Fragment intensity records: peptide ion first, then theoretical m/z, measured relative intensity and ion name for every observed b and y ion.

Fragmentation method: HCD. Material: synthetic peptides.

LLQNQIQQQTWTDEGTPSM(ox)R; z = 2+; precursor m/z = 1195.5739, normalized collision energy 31
(175.119 439) (y1)
(227.175 61) (b2)
(355.234 237) (b3)
(409.186 81) (y3)
(469.277 85) (b4)
(506.239 1000) (y4)
(597.336 368) (b5)
(607.287 166) (y5)
(664.308 286) (y6)
(710.420 103) (b6)
(793.351 95) (y7)
(838.478 84) (b7)
(908.378 233) (y8)
(966.537 118) (b8)
(1009.425 171) (y9)
(1094.595 99) (b9)
(1195.643 148) (b10)
(1296.552 290) (y11)
(1424.611 11) (y12)
(1552.670 87) (y13)
(1680.728 19) (y14)

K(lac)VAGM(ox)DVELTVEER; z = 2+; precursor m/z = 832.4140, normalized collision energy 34
(175.119 832) (y1)
(300.192 145) (b2)
(371.229 71) (b3)
(633.320 66) (y5)
(745.358 1000) (b13 2+)
(875.447 127) (y7)
(974.515 69) (y8)
(1089.542 74) (y9)
(1364.636 125) (y12)

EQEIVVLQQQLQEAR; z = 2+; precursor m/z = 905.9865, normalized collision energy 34
(175.119 368) (y1)
(246.156 223) (y2)
(258.108 353) (b2)
(375.199 97) (y3)
(387.151 452) (b3)
(500.235 170) (b4)
(503.257 151) (y4)
(599.304 140) (b5)
(616.341 112) (y5)
(698.372 36) (b6)
(744.400 174) (y6)
(872.458 295) (y7)
(1000.517 519) (y8)
(1113.601 972) (y9)
(1195.632 99) (b10)
(1212.670 1000) (y10)
(1311.738 679) (y11)
(1424.822 141) (y12)
(1553.865 110) (y13)

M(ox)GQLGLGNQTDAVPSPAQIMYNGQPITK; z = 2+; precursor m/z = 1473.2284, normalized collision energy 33
(147.113 51) (y1)
(205.064 136) (b2)
(248.160 314) (y2)
(333.123 453) (b3)
(446.207 90) (b4)
(458.297 1000) (y4)
(503.228 110) (b5)
(616.312 109) (b6)
(643.377 164) (y6)
(757.420 259) (y7)
(915.435 81) (b9)
(920.484 294) (y8)
(1051.524 275) (y9)
(1131.510 71) (b11)
(1164.608 145) (y10)
(1202.547 76) (b12)
(1460.757 339) (y13)
(1644.841 717) (y15)

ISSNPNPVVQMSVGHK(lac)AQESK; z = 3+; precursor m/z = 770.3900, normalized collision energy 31
(147.113 562) (y1)
(201.123 614) (b2)
(234.145 204) (y2)
(288.155 143) (b3)
(363.187 97) (y3)
(402.198 304) (b4)
(478.743 88) (y8 2+)
(491.246 58) (y4)
(499.251 140) (b5)
(528.278 138) (y9 2+)
(571.794 18) (y10 2+)
(613.294 44) (b6)
(637.314 49) (y11 2+)
(701.343 39) (y12 2+)
(710.347 163) (b7)
(750.877 132) (y13 2+)
(762.399 39) (y6)
(800.412 35) (y14 2+)
(848.938 902) (y15 2+)
(874.443 128) (b16 2+)
(899.458 76) (y7)
(905.959 165) (y16 2+)
(954.486 1000) (y17 2+)
(956.480 169) (y8)
(1036.542 37) (b10)
(1055.023 79) (y19 2+)
(1055.548 182) (y9)
(1098.539 288) (y20 2+)
(1142.580 183) (y10)
(1273.620 100) (y11)
(1401.679 130) (y12)
(1599.816 40) (y14)
(1696.869 69) (y15)

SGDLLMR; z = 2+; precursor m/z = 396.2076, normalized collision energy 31
(145.061 724) (b2)
(175.119 550) (y1)
(260.088 716) (b3)
(266.667 38) (y4 2+)
(306.159 572) (y2)
(373.172 75) (b4)
(419.243 1000) (y3)
(486.256 41) (b5)
(532.328 765) (y4)
(647.354 850) (y5)
(704.376 521) (y6)

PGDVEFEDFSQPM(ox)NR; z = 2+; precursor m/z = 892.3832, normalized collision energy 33
(155.081 97) (b2)
(175.119 183) (y1)
(270.108 1000) (b3)
(289.162 44) (y2)
(369.177 253) (b4)
(498.219 209) (b5)
(533.250 251) (y4)
(645.288 67) (b6)
(661.309 27) (y5)
(708.298 12) (y11 2+)
(748.341 76) (y6)
(774.330 34) (b7)
(889.357 87) (b8)
(895.409 120) (y7)
(1010.436 161) (y8)
(1036.426 14) (b9)
(1123.458 19) (b10)
(1139.479 127) (y9)
(1251.516 18) (b11)
(1286.547 170) (y10)
(1415.590 87) (y11)
(1514.658 19) (y12)
(1686.706 18) (y14)

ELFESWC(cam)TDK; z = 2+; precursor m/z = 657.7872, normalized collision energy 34
(147.113 462) (y1)
(243.134 447) (b2)
(262.140 177) (y2)
(363.187 290) (y3)
(523.218 528) (y4)
(709.297 371) (y5)
(796.329 1000) (y6)
(925.372 603) (y7)
(1072.440 638) (y8)